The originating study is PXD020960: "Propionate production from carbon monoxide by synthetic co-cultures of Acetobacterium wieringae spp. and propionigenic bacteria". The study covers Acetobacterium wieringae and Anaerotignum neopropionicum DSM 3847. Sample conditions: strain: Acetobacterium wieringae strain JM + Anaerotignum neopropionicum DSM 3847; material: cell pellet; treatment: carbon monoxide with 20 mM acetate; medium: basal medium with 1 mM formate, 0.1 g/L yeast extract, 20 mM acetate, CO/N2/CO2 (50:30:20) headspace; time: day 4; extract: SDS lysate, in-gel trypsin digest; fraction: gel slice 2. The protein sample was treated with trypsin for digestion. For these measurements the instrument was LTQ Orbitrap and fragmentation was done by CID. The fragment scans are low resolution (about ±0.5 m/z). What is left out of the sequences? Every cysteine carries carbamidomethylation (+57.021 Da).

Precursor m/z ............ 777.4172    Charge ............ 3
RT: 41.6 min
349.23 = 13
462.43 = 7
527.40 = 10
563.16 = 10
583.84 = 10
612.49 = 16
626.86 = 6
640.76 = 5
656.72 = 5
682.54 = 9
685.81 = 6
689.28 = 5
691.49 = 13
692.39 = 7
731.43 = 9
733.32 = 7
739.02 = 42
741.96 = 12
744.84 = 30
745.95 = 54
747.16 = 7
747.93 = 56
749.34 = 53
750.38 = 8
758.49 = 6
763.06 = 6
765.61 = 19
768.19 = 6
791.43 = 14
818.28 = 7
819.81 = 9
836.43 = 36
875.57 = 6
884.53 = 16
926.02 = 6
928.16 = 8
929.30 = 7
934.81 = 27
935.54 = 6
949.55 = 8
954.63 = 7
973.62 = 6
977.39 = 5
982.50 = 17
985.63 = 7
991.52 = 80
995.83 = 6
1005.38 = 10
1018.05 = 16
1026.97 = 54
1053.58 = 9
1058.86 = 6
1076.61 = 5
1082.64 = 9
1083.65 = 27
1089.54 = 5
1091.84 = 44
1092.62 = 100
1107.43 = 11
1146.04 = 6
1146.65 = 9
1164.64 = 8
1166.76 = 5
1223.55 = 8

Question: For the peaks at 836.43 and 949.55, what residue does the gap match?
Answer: Delta = 113.12; match: leucine or isoleucine (L/I) (residue mass 113.08).

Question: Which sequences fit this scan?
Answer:
1) LRDQDGVVAVIGGTLSGETLAMK | firm, 99%

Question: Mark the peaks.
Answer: 349.23 (y3) | 462.43 (y4) | 527.40 (b10^2+) | 563.16 (y5) | 583.84 (b11^2+) | 612.49 (b12^2+) | 640.76 (b13^2+) | 682.54 (b14-H2O^2+) | 691.49 (b14^2+) | 731.43 (y7-H2O) | 739.02 (b15-H2O^2+) | 747.93 (b15^2+) | 749.34 (y7) | 750.38 (y7 M+1) | 791.43 (b16^2+) | 818.28 (y8-H2O) | 819.81 (b17^2+) | 836.43 (y8) | 884.53 (b18^2+) | 934.81 (b19^2+) | 949.55 (y9) | 954.63 (b9) | 973.62 (y20^2+) | 982.50 (b20-H2O^2+) | 991.52 (b20^2+) | 1018.05 (b21-H2O^2+) | 1026.97 (b21^2+) | 1053.58 (b10) | 1083.65 (b22-H2O^2+) | 1089.54 (y11-H2O) | 1092.62 (b22^2+) | 1107.43 (y11) | 1164.64 (y12) | 1166.76 (b11) | 1223.55 (b12)